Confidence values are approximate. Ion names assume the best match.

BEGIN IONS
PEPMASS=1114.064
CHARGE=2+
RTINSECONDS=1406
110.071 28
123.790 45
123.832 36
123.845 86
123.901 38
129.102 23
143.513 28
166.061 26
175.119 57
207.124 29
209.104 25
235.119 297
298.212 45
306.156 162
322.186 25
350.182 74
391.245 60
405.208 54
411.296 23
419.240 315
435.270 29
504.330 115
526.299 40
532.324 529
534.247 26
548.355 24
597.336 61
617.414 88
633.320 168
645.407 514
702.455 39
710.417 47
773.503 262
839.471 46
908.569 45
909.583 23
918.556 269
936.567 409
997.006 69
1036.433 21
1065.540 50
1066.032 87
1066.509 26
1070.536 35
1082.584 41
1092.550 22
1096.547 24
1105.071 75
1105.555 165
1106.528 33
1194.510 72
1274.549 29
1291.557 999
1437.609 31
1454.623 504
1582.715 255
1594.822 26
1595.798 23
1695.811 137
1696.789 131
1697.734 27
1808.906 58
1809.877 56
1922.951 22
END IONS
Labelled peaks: 175.119 y_1, 405.208 y_3, 534.247 y_4, 633.320 y_5, 1036.433 y_8, 1194.510 y_10, 1291.557 y_11, 1454.623 y_12, 1582.715 y_13, 1695.811 y_14, 997.006 y_17++, 1065.540 y_18++, 235.119 b_2, 306.156 b_3, 419.240 b_4, 532.324 b_5, 645.407 b_6, 773.503 b_7, 936.567 b_8, 918.556 b_8-H2O, 207.124 a_2, 391.245 a_4, 504.330 a_5, 617.414 a_6, 908.569 a_8, 1105.555 p-NH3++, 209.104 internal-HA, 298.212 internal-ALL, 322.186 internal-HAL, 411.296 internal-ALLL, 435.270 internal-HALL, 110.071 imm H, 1066.032 y_18++ isotope
Potential peptides:
* PHALLLKYPGTNC(+71.04)DVETER: 70%
* something else: 30%
Measured neutral mass: 2226.113 Da

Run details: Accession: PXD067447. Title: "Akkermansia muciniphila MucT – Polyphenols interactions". Sample from Akkermansia muciniphila ATCC BAA-835. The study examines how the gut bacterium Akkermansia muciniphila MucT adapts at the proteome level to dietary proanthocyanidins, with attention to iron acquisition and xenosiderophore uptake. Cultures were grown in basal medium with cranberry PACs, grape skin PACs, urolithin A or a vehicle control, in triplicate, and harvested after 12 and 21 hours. Digest: trypsin. Mass spectrometer: Orbitrap Exploris 480. Fragmentation method: HCD.